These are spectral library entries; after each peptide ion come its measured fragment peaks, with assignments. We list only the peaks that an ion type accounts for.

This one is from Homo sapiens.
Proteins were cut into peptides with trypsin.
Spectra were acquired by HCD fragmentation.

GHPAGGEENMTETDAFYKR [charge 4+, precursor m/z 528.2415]
102.056; 626 (imm(E))
104.054; 564 (imm(M))
110.072; 287 (imm(H))
120.082; 149 (imm(F))
136.075; 134 (imm(Y))
167.093; 215 (a_2+)
175.119; 150 (y_1+)
195.088; 999 (b_2+)
203.103; 455 (internal TE-CO)
226.118; 117 (internal PAG)
231.099; 255 (internal TE)
283.140; 134 (internal PAGG)
400.207; 190 (y_6++)
412.184; 256 (internal PAGGE)
450.733; 144 (y_7++)
466.277; 243 (y_3+)
477.219; 237 (b_6+)
506.249; 233 (y_8-H2O++)
510.269; 140 (internal AFYK)
565.777; 719 (y_9++)
606.261; 622 (b_7+)
613.345; 567 (y_4+)
667.356; 190 (y_5-NH3+)
684.379; 650 (y_5+)
688.319; 145 (y_11++)
735.312; 217 (b_8+)
799.410; 287 (y_6+)
849.349; 438 (b_9+)
900.452; 774 (y_7+)
P(correct): 99%